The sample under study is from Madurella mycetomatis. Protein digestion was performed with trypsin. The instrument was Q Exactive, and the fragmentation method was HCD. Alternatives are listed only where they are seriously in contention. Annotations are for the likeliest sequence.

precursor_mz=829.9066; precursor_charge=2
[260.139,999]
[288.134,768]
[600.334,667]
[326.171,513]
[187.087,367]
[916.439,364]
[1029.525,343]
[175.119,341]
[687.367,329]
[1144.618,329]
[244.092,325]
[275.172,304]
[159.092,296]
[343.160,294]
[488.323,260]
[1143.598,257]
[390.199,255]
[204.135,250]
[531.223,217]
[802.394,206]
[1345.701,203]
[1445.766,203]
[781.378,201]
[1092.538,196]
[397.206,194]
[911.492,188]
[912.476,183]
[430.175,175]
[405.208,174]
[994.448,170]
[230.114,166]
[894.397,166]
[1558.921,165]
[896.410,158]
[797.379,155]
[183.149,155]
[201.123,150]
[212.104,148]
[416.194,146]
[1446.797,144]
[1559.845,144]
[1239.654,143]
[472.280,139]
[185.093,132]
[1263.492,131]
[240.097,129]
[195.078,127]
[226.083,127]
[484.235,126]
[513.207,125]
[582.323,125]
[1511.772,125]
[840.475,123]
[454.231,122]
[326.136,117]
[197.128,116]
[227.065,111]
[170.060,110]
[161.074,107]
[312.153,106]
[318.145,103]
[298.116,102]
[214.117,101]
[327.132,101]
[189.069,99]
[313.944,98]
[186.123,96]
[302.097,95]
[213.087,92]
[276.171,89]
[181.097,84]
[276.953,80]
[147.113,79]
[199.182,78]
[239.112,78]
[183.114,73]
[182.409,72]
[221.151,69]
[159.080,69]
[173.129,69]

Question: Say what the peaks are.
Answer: y1+ at 147.113; y2+ at 204.135; y3+ at 275.172; y4+ at 390.199; y6+ at 600.334; y7+ at 687.367; y8+ at 802.394; y9+ at 916.439; y10+ at 1029.525; b2+ at 288.134; b3+ at 416.194; b4+ at 531.223; y2-H2O+ at 186.123; y6-H2O+ at 582.323; b4-H2O+ at 513.207; a2+ at 260.139; DAG internal at 244.092; PLD internal at 326.171; QDV internal at 343.160; PLDA internal at 397.206; WQD internal at 430.175; PLDAG internal at 454.231; imm. W at 159.092

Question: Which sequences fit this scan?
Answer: TWQDVINDSPLDAGK (0.99)

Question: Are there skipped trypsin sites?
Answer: None were missed.